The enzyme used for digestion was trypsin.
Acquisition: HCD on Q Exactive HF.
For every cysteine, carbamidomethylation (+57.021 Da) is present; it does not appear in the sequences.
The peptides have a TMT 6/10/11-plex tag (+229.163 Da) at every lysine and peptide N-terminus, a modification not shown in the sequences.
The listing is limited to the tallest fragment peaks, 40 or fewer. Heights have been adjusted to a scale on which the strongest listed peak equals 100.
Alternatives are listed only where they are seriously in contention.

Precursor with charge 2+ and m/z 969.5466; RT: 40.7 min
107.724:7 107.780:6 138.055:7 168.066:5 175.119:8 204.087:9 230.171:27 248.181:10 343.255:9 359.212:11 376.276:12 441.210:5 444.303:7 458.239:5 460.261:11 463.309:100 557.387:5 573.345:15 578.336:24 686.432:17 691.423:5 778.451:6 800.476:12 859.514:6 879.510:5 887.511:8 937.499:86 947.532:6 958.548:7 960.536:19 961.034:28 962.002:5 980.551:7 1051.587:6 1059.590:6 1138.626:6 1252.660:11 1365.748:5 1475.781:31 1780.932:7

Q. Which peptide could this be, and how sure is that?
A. ETLLNSATTSLN(deam)SK
Chance of being right: 99%

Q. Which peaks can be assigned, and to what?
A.
463.309  y2
1475.781  b12
961.034  p-17^2
230.171  tag ion
578.336  y3
960.536  p-18^2
686.432  b4
573.345  b3
800.476  b5
376.276  y1
1252.660  y10
460.261  b2
359.212  b1
887.511  b6
980.551  y7
958.548  b7
778.451  y5
1138.626  y9
859.514  a6
1051.587  y8
1059.590  b8
691.423  y4
879.510  y6
1365.748  y11

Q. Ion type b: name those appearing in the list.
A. b1, b2, b3, b4, b5, b6, b7, b8 and b12.

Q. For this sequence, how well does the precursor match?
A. The error is +3.3 ppm relative to the theoretical m/z of 969.5434.